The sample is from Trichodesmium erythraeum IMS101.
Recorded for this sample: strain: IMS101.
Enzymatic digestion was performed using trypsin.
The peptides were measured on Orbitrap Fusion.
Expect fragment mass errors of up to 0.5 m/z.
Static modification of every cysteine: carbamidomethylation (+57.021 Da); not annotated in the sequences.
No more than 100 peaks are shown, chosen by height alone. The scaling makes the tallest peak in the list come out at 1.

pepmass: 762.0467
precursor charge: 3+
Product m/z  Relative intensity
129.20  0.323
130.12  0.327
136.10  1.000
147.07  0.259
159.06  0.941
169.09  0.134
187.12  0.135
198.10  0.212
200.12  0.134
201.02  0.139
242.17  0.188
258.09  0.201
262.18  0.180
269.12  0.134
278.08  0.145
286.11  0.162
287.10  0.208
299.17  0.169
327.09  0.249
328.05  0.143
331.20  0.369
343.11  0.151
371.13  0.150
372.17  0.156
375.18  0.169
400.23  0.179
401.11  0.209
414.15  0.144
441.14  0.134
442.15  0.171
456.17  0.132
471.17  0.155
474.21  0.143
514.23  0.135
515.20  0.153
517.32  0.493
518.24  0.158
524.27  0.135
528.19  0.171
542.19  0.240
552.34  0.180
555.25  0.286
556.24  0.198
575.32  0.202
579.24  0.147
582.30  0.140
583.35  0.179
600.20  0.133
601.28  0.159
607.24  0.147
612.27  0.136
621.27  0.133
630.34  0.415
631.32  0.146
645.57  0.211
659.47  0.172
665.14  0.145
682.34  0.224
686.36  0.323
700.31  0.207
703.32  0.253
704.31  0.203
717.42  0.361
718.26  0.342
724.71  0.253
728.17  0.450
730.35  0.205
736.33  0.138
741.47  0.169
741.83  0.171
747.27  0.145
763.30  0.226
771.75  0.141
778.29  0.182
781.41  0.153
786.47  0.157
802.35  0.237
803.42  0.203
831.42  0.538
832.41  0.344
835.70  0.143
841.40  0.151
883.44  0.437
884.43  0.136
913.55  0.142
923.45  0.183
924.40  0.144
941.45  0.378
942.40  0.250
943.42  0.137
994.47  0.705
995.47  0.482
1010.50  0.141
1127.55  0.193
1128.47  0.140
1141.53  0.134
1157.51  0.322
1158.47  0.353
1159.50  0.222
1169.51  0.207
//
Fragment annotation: 147.07 = y1 | 331.20 = y3 | 517.32 = y5 | 630.34 = y6 | 717.42 = y7 | 831.42 = y8 | 994.47 = y9 | 1157.51 = y10 | 579.24 = y10++ | 287.10 = b3 | 400.23 = b4 | 528.19 = b5 | 941.45 = b9 | 471.17 = b9++ | 1127.55 = b10 | 242.17 = y2-H2O | 700.31 = y7-NH3 | 269.12 = b3-H2O | 923.45 = b9-H2O | 372.17 = a4 | 136.10 = immonium Y | 518.24 = y5 isotope | 631.32 = y6 isotope | 832.41 = y8 isotope | 942.40 = b9 isotope | 995.47 = y9 isotope | 1128.47 = b10 isotope
Candidate: ASQIKPDNSWYYNSLGEALK (prob. 0.99)
Theoretical neutral mass: 2283.1172 Da; Cleavages seen: 12 of 19; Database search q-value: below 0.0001; Taxon: Trichodesmium erythraeum; Measured neutral mass: 2283.118 Da; Order taken from the database: A1-Q3, P6-S9, G16-E17, A18-L19